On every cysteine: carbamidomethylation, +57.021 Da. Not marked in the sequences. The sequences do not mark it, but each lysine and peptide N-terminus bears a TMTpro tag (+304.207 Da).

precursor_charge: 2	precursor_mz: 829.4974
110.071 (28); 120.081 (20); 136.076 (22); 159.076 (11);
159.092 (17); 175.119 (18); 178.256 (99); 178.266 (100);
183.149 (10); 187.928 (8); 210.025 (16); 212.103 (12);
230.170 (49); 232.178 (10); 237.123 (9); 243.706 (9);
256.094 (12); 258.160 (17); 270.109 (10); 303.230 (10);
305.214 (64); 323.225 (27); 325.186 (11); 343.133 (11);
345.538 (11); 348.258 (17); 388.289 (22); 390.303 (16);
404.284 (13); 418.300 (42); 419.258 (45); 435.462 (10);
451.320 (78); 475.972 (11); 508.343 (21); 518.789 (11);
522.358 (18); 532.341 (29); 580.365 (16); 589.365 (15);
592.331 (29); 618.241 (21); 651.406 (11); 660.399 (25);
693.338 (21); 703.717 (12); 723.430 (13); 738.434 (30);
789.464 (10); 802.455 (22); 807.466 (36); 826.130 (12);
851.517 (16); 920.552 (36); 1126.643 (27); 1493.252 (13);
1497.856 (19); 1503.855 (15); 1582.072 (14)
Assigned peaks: [(120.081, "F immonium"), (305.214, "whole tag"), (419.258, "b1"), (451.320, "y1"), (522.358, "y2"), (532.341, "b2"), (589.365, "b3"), (651.406, "y3"), (660.399, "b4"), (738.434, "y4"), (789.464, "b5-H2O"), (807.466, "b5"), (851.517, "y5"), (920.552, "b6"), (1126.643, "y8")]
Putative IDs:
1. NIGAFISEAK, probability 0.99
Modifications: only the fixed ones
Chemical formula: C63[13C]14H126N14[15N]4O21
Explained intensity: 34%
Bonds covered: 9 of 9
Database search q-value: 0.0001
Residues whose order the peaks leave open: none

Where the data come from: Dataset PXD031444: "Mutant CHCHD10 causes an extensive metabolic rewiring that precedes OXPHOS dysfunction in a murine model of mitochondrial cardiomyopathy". The sample derives from Mus musculus. The protease here was trypsin. Precursors were fragmented using HCD; instrument: Orbitrap Fusion Lumos.